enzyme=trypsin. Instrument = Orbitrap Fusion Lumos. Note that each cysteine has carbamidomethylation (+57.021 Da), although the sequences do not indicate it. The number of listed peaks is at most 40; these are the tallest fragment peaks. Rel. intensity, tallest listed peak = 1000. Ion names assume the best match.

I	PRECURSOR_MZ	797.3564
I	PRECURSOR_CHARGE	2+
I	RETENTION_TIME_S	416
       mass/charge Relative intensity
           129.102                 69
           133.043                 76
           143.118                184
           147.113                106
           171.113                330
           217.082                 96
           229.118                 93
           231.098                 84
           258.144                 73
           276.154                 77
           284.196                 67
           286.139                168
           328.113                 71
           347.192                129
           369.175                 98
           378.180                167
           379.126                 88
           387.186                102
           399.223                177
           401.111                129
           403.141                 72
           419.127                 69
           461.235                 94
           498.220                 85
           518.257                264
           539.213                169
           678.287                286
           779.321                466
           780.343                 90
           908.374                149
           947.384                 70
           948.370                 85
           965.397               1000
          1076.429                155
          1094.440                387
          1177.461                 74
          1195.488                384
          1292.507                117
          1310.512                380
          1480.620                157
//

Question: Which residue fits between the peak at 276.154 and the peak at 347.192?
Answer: The peaks are 71.038 apart, matching alanine (A) with residue mass 71.037.

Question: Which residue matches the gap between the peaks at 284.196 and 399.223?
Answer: A difference of 115.027 is observed; it matches aspartate (D), residue mass 115.027.

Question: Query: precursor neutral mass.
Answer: 1592.698 Da, where the mass equals 2 times (m/z − 1.00728).

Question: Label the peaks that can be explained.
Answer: 129.102 [y1-18] | 133.043 [immonium C(cam)] | 143.118 [a2] | 147.113 [y1] | 171.113 [b2] | 217.082 [int DT] | 229.118 [int LD] | 231.098 [int TE] | 258.144 [y2-18] | 276.154 [y2] | 284.196 [b3] | 286.139 [int GLD] | 347.192 [y3] | 387.186 [int GLDT] | 399.223 [b4] | 403.141 [int CGNA] | 461.235 [y4] | 518.257 [y5] | 539.213 [y10-17^2] | 678.287 [y6] | 908.374 [y8] | 947.384 [y9-18] | 948.370 [y9-17] | 965.397 [y9] | 1076.429 [y10-18] | 1094.440 [y10] | 1195.488 [y11] | 1292.507 [y12-18] | 1310.512 [y12] | 1480.620 [y14]

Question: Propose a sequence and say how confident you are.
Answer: IGLDTEGETCGNAEK (secure)

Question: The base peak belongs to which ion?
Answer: m/z 965.397, ion y9, the last 9 residues (GETCGNAEK), charge 1+.

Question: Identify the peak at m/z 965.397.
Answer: m/z 965.397, ion y9, the last 9 residues (GETCGNAEK), charge 1+.

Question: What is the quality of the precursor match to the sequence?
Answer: Theoretical m/z = 797.3567, thus error = -0.4 ppm.